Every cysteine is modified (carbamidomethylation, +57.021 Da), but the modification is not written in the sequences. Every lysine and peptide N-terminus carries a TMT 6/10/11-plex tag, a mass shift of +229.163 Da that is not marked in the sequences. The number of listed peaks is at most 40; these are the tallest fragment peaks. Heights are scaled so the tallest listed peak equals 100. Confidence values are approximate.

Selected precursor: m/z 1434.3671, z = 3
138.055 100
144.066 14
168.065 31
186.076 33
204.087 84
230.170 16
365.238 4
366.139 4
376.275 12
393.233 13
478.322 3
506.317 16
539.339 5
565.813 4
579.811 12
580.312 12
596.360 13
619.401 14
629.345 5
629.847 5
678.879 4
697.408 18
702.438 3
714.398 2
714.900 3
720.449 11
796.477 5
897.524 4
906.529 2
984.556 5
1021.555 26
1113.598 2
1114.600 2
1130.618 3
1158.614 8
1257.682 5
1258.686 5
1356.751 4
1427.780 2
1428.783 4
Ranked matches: unknown

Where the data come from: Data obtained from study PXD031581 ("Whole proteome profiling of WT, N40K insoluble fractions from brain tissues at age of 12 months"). Sample organism: Mus musculus. Recorded for this sample: run type: fraction series; material: hippocampus; time: 12 months of age; extract: RIPA-insoluble fraction (8 M urea, 2% SDS); tmt mix: wild type and N40K transgenic; fraction: 25. Protease: trypsin. Instrument used: Q Exactive HF. Fragmentation used: HCD.